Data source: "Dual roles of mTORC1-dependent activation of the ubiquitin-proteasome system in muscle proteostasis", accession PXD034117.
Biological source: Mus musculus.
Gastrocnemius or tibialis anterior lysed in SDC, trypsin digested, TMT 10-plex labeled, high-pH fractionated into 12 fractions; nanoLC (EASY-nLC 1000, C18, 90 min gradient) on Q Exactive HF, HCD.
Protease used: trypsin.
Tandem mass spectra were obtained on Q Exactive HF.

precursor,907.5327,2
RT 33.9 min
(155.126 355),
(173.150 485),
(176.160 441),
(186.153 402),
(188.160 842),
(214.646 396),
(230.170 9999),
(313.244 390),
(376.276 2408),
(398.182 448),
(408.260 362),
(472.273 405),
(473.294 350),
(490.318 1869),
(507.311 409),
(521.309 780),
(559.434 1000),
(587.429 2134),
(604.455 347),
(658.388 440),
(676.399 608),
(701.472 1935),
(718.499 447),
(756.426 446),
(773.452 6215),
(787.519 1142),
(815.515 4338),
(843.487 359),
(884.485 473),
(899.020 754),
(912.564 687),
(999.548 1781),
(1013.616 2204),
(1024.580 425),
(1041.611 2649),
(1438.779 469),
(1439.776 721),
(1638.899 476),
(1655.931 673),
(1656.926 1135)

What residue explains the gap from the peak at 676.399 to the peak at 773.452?
The peaks are 97.053 apart, matching proline (P) with residue mass 97.053.

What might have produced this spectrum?
* [+229.1629]-K[+229.1629]NNPEPWNK[+229.1629], secure

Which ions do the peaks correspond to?
376.276: y_1+
490.318: y_2+
676.399: y_3+
773.452: y_4+
999.548: y_6+
587.429: b_1+
701.472: b_2+
815.515: b_3+
912.564: b_4+
1041.611: b_5+
521.309: b_5++
1438.779: b_8+
473.294: y_2-NH3+
658.388: y_3-H2O+
756.426: y_4-NH3+
884.485: y_5-H2O+
1024.580: b_5-NH3+
559.434: a_1+
787.519: a_3+
1013.616: a_5+
899.020: precursor-NH3++
398.182: PWN internal
230.170: tag ion
1439.776: b_8+ isotope